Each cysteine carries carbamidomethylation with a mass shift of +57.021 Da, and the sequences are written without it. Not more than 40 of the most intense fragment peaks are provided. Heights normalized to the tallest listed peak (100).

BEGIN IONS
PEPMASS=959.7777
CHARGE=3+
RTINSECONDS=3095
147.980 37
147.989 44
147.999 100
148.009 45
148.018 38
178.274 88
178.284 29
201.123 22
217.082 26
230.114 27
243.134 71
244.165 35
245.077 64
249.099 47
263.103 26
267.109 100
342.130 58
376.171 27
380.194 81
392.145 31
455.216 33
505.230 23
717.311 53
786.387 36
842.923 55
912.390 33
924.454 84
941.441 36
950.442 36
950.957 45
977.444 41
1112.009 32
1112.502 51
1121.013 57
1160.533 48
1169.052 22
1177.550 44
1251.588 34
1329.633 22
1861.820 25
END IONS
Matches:
1) EHISAENMSLETLRNSSPEDLFDEI isolated at M+1 (90%)
Modifications: none | Cleavages seen: 8 of 24 | Source protein: DNA repair protein XRCC4 (XRCC4, Q13426) | Position in protein: 312-336 | Taxon: Homo sapiens
Ion assignments: 376.17 is y3, 977.44 is y8, 267.11 is b2, 380.19 is b3, 912.39 is b8, 1112.50 is b10, 950.44 is b17²⁺, 1121.01 is b20²⁺, 1177.55 is b21²⁺, 243.13 is y2-H2O, 505.23 is y4-H2O, 249.10 is b2-H2O, 941.44 is b17-H2O²⁺, 1112.01 is b20-H2O²⁺, 1169.05 is b21-NH3²⁺, 342.13 is internal-PED, 392.15 is internal-FDE, 455.22 is internal-PEDL, 717.31 is internal-PEDLFD

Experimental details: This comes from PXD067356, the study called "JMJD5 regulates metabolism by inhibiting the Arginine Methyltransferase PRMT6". Organisms in this study: Homo sapiens and Mus musculus. Sample conditions: genotype: JMJD5 wild type. The proteins underwent trypsin digestion. Measured on Orbitrap Fusion Lumos (HCD).